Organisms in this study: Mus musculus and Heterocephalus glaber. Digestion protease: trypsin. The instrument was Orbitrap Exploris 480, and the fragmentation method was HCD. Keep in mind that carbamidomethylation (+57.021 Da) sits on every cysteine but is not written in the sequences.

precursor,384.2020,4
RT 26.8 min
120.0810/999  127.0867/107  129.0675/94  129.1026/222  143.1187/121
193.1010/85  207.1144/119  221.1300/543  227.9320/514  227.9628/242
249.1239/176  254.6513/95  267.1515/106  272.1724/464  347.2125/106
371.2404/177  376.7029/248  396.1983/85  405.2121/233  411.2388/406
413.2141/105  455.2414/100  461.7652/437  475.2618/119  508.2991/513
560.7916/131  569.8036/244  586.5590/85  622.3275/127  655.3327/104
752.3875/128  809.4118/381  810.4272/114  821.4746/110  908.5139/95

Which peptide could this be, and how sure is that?
#1 TFFSETGAGKHVPR (firm)

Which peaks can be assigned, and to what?
120.0810 F immonium, 129.0675 internal GA, 221.1300 a2+, 249.1239 b2+, 254.6513 y4++, 272.1724 y2+, 347.2125 y6++, 371.2404 y3+, 411.2388 y8++, 461.7652 y9++, 508.2991 y4+, 560.7916 y11-H2O++, 569.8036 y11++, 821.4746 y8+

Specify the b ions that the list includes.
b2.

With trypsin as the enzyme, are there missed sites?
Yes, 1: after K10.